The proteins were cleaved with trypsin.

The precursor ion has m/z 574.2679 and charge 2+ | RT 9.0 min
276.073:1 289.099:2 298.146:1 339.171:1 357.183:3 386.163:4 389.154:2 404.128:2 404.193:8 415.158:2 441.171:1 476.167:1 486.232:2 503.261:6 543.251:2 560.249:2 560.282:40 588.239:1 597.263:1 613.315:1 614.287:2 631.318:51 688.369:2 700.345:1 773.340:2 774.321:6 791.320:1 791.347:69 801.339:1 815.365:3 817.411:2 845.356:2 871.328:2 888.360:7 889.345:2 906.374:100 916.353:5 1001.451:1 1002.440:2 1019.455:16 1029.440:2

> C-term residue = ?
R (arginine).

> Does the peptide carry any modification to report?
The answer is yes: carbamidomethylation on C5.

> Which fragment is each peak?
internal-C[Carbamidomethyl]AG (289.099), b4-18 (339.171), b4 (357.183), y3 (404.193), y4-17 (486.232), y4 (503.261), y5-17 (543.251), a6 (560.249), y5 (560.282), b6 (588.239), y6-18 (613.315), y6-17 (614.287), y6 (631.318), y7-18 (773.340), y7-17 (774.321), y7 (791.347), y8-18 (888.360), y8-17 (889.345), y8 (906.374), y9-18 (1001.451), y9-17 (1002.440), y9 (1019.455)

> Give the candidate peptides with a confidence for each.
GALDC[Carbamidomethyl]AGVNDR, confident, 99%

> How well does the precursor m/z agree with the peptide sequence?
The expected m/z is 574.2617, making the error +10.9 ppm.

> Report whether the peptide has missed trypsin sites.
No missed sites.